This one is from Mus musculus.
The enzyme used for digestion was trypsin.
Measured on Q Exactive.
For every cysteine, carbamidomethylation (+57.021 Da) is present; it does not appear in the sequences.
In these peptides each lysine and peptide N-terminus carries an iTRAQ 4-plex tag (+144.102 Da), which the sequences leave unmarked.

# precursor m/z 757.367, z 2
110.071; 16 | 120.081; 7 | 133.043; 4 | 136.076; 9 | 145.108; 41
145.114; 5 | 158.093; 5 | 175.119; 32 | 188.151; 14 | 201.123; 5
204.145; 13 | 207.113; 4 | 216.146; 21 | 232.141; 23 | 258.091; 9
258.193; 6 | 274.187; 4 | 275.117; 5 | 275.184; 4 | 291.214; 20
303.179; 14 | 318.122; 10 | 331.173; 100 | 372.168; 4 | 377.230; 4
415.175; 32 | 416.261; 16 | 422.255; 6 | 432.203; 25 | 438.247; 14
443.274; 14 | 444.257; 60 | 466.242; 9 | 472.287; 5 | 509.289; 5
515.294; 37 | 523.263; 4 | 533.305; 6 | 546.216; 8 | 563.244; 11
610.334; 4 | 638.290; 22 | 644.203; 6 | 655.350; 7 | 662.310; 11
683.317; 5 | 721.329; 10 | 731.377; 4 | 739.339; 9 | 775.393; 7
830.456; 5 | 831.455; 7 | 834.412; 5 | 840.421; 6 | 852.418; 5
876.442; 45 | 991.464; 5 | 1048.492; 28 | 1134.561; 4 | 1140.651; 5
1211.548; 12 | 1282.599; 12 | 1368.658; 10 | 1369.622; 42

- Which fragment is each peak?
  133.043 imm(C(cam)); 136.076 imm(Y); 145.108 intact tag; 158.093 y1-NH3; 175.119 y1; 204.145 a1; 232.141 b1; 258.091 PC internal; 275.184 a2; 303.179 b2; 318.122 y2-NH3; 415.175 y3-NH3; 432.203 y3; 438.247 a3; 466.242 b3; 523.263 b4; 546.216 y4-NH3; 563.244 y4; 638.290 b5; 662.310 y5; 721.329 b6-H2O; 739.339 b6; 775.393 y6; 834.412 b7-H2O; 852.418 b7; 876.442 y7; 991.464 y8; 1048.492 y9; 1211.548 y10; 1282.599 y11

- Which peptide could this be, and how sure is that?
  SAYGDTIVMPCR
Confidence in the match: 99%